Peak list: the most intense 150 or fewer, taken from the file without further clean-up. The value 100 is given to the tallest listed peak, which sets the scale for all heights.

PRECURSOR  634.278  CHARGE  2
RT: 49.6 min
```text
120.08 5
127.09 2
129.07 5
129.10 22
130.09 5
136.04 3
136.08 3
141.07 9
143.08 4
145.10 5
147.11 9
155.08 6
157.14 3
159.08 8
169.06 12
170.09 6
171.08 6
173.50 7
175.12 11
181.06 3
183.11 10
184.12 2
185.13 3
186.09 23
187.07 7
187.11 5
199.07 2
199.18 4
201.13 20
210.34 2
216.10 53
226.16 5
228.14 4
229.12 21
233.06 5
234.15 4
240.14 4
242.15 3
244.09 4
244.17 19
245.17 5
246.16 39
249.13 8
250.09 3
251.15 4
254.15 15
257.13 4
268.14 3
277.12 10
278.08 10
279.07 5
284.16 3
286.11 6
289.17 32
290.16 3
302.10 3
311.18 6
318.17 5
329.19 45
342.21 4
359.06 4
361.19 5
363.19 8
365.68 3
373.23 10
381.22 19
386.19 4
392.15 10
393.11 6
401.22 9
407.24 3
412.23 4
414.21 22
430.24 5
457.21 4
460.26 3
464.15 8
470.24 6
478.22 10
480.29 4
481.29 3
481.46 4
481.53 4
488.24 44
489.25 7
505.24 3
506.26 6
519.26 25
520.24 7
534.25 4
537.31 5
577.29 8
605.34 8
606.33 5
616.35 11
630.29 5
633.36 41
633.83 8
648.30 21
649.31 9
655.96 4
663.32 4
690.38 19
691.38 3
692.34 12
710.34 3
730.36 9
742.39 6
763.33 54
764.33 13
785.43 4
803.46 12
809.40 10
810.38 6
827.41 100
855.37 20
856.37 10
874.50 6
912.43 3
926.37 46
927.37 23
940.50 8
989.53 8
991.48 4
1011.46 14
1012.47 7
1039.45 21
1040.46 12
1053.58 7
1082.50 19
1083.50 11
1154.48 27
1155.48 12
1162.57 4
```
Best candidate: LDLM[+31.9898]DEGTDAR
Posterior probability: 90%
Formula: C49H82N14O23S | Intensity explained: 27% | Cleavages seen: 9 of 10 | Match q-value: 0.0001 | Residues whose order the peaks leave open: G7-T8
What each peak is: y1+ = 175.12, y2+ = 246.16, y3+ = 361.19, y5+ = 519.26, y6+ = 648.30, y7+ = 763.33, y8+ = 926.37, y9+ = 1039.45, y10+ = 1154.48, b2+ = 229.12, b3+ = 342.21, b4+ = 505.24, y6-H2O+ = 630.29, a2+ = 201.13, internal DEG = 302.10, internal DLM[+31.9898] = 392.15, y6+ iso1 = 649.31, y7+ iso1 = 764.33, y8+ iso1 = 927.37, y9+ iso1 = 1040.46, y10+ iso1 = 1155.48

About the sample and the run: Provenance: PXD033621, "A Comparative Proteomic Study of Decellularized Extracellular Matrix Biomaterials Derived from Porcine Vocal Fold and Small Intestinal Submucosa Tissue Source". Sample from Sus scrofa. Sample details: material: small intestinal submucosa; treatment: decellularized (commercial). The proteins were cleaved with trypsin. MS instrument: Orbitrap Fusion.